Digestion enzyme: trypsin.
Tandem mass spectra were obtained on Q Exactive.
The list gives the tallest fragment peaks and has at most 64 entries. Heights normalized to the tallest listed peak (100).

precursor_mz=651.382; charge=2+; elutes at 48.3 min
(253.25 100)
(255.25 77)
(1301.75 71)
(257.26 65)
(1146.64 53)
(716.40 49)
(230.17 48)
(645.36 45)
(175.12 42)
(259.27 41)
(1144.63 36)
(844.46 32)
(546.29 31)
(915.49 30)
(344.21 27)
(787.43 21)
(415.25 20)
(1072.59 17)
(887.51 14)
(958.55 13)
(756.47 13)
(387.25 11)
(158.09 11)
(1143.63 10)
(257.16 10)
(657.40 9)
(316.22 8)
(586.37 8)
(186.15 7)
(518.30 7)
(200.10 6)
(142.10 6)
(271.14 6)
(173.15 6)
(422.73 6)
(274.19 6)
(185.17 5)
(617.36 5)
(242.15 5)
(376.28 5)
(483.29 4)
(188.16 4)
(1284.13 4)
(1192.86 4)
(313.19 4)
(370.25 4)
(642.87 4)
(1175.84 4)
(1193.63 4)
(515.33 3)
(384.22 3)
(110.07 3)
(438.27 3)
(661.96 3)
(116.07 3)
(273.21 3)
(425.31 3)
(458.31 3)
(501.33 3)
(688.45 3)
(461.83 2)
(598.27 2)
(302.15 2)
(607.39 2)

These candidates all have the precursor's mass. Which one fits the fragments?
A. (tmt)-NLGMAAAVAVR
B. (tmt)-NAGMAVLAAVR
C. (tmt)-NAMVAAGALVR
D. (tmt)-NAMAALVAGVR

The answer is C.

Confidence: 99%
Marked peaks: 175.12: y1 | 274.19: y2 | 458.31: y4 | 515.33: y5 | 586.37: y6 | 657.40: y7 | 756.47: y8 | 887.51: y9 | 958.55: y10 | 344.21: b1 | 415.25: b2 | 546.29: b3 | 645.36: b4 | 716.40: b5 | 787.43: b6 | 844.46: b7 | 915.49: b8 | 158.09: y1-NH3 | 257.16: y2-NH3 | 370.25: y3-NH3 | 316.22: a1 | 387.25: a2 | 518.30: a3 | 617.36: a4 | 642.87: p-NH3++ | 1301.75: p | 200.10: int(AAG) | 242.15: int(VAA) | 271.14: int(AAGA) | 302.15: int(AMV) | 313.19: int(AGAL) | 230.17: tag ion